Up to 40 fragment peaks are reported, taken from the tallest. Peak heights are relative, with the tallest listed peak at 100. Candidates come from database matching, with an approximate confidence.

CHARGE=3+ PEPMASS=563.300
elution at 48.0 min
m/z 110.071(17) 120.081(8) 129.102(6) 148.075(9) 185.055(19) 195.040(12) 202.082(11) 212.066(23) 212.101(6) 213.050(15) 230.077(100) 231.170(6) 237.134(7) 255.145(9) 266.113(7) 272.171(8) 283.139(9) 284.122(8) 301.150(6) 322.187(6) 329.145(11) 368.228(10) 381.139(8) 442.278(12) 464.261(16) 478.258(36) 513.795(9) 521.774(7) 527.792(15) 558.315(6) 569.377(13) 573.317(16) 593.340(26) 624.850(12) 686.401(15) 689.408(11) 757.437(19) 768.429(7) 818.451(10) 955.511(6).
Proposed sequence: DNVSSPGGATIHALHVL 90%
Molecular formula: C73H118N22O24; Theoretical neutral mass: 1686.8689 Da; Protein: Pyrroline-5-carboxylate reductase 1, mitochondrial (PYCR1, P32322); Location: 229-245; Order not shown by the fragments: D1-N2, P6-I11, H12-L14, V16-L17
Peak labels:
m/z 110.071(17)(H immonium) 120.081(8)(?) 129.102(6)(?) 148.075(9)(?) 185.055(19)(?) 195.040(12)(?) 202.082(11)(a2+) 212.066(23)(b2-H2O+) 212.101(6)(int(PGG)) 213.050(15)(b2-NH3+) 230.077(100)(b2+) 231.170(6)(y2+) 237.134(7)(int(HV)) 255.145(9)(?) 266.113(7)(?) 272.171(8)(?) 283.139(9)(int(PGGA)) 284.122(8)(?) 301.150(6)(a3+) 322.187(6)(int(IHA)) 329.145(11)(b3+) 368.228(10)(y3+) 381.139(8)(?) 442.278(12)(?) 464.261(16)(?) 478.258(36)(?) 513.795(9)(?) 521.774(7)(?) 527.792(15)(?) 558.315(6)(?) 569.377(13)(?) 573.317(16)(?) 593.340(26)(y12++) 624.850(12)(?) 686.401(15)(?) 689.408(11)(y6+) 757.437(19)(?) 768.429(7)(?) 818.451(10)(?) 955.511(6)(?).

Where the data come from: The biological material was derived from Homo sapiens. Peptide fragmentation: HCD.